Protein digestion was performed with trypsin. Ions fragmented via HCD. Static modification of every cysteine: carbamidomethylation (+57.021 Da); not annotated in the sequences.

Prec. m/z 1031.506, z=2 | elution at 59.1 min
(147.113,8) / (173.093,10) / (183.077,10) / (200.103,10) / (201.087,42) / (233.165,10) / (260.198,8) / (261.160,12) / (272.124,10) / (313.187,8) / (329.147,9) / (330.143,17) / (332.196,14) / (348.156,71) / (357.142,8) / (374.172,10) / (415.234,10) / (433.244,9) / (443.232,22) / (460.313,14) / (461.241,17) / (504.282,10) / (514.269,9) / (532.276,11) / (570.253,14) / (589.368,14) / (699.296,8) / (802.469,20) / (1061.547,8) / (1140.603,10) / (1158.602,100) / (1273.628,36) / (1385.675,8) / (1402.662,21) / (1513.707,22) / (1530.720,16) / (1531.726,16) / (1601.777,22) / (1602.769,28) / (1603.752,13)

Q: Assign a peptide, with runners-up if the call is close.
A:
* EAFLAQEDPSGDNVESLIK - 99%

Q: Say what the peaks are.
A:
147.113 y1
173.093 a2
183.077 b2-18
200.103 int. AQ
201.087 b2
233.165 int. FL-28
260.198 y2
261.160 int. FL
313.187 int. LAQ
329.147 int. AQE
330.143 b3-18
332.196 int. AFL
348.156 b3
357.142 int. DPSG
433.244 a4
443.232 b4-18
460.313 y4
461.241 b4
504.282 a5
514.269 b5-18
532.276 b5
570.253 int. PSGDNV
802.469 y7
1061.547 y10
1158.602 y11
1273.628 y12
1402.662 y13
1513.707 y14-17
1530.720 y14
1531.726 y14 isotope
1601.777 y15
1602.769 y15 isotope

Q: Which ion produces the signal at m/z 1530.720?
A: The peak at m/z 1530.720 is assigned to y14, which represents the last 14 residues (QEDPSGDNVESLIK), charge 1+.